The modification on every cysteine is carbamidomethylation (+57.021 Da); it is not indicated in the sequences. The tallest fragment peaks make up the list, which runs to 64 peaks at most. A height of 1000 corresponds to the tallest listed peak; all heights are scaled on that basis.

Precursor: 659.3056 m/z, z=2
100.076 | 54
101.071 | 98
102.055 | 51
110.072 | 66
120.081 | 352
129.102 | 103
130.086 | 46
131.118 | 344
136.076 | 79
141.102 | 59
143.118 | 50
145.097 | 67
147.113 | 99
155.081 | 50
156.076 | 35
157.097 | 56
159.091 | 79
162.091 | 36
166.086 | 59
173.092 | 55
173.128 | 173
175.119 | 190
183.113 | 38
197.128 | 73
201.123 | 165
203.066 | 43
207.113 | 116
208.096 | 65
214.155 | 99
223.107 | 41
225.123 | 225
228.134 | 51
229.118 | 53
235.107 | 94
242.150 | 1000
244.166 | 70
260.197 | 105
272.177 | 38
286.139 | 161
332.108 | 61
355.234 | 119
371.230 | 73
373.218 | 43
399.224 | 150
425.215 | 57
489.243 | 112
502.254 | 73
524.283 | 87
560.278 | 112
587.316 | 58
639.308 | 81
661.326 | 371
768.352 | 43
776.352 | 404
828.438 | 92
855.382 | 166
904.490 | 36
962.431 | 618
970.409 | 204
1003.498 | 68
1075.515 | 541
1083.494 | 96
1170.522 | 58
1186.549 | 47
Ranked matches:
1. FSLDSEDVYSR, 0.90
PTMs: none; Formula: C57H84N14O22; Mass error: +6.2 ppm; Bond coverage: 9 of 10; From protein: SH3 and multiple ankyrin repeat domains protein 2 (Shank2, Q80Z38); Location: 585-595; Protein's organism: Mus musculus; Precursor neutral mass: 1316.597 Da; Order not fixed by the main ion series: Y9-S10
Fragment matches: 120.081 is F immonium; 970.409 is y8; 175.119 is y1; 855.382 is y7; 207.113 is a2; 1083.494 is y9; 235.107 is b2; 524.283 is y4; 639.308 is y5; 136.076 is Y immonium; 1170.522 is y10; 425.215 is y3; 102.055 is E immonium; 768.352 is y6
Likely interfering peptide: LQIWDTAGQER, 2+, precursor 658.83. Ions: 242.150 is b2; 355.234 is b3; 489.243 is y4; 560.278 is y5; 661.326 is y6; 776.352 is y7; 962.431 is y8; 1075.515 is y9

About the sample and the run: Sample species: Mus musculus. Sample details: genotype: wild type. Proteolytic enzyme: trypsin. Spectra were recorded on Q Exactive Plus using HCD fragmentation.